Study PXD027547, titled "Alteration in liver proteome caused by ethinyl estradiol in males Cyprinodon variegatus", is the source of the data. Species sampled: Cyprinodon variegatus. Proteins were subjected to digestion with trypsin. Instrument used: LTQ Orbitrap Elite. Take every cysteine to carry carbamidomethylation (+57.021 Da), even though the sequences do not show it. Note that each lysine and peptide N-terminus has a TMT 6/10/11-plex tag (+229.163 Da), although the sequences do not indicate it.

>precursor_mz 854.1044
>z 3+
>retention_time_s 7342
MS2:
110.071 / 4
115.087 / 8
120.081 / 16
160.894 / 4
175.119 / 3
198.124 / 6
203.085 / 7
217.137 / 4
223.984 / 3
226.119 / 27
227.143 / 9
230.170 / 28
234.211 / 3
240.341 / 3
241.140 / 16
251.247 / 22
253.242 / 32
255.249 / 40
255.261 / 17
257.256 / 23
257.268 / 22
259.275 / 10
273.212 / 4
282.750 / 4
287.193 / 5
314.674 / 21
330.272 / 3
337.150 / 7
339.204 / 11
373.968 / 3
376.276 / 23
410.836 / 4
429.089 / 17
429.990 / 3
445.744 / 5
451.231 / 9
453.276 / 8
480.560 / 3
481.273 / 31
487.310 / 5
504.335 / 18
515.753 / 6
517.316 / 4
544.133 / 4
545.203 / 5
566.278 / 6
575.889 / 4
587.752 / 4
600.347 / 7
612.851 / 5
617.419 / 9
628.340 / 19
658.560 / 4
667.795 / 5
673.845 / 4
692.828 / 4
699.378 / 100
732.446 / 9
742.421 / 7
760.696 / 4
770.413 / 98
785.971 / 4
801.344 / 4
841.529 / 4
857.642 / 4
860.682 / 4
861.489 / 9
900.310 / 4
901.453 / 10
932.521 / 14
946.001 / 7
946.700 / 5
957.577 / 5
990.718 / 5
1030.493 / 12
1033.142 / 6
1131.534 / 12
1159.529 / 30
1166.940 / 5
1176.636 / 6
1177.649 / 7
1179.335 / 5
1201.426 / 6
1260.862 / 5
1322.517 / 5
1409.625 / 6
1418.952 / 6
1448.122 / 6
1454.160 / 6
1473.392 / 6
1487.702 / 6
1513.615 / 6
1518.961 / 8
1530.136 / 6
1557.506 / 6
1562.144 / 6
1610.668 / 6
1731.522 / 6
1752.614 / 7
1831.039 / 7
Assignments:
376.276,y1
504.335,y2
617.419,y3
732.446,y4
861.489,y5
932.521,y6
287.193,b1
481.273,b3
241.140,b3++
628.340,b4
314.674,b4++
699.378,b5
770.413,b6
901.453,b7
451.231,b7++
1030.493,b8
515.753,b8++
692.828,b11++
487.310,y2-NH3
453.276,a3
600.347,a4
742.421,a6
198.124,internal PQ-CO
203.085,internal AM
226.119,internal PQ
339.204,internal PQL
110.071,imm(H)
120.081,imm(F)
230.170,intact tag
What it could be:
1. GGHFAAMEEPQLMAEDIQK, probability 0.99
Molecular formula: C106[13C]8H180N26[15N]2O34S2; Monoisotopic mass: 2559.2867 Da; Error: +1.8 ppm; Cleavages seen: 14 of 18; Taxon: Cyprinodon variegatus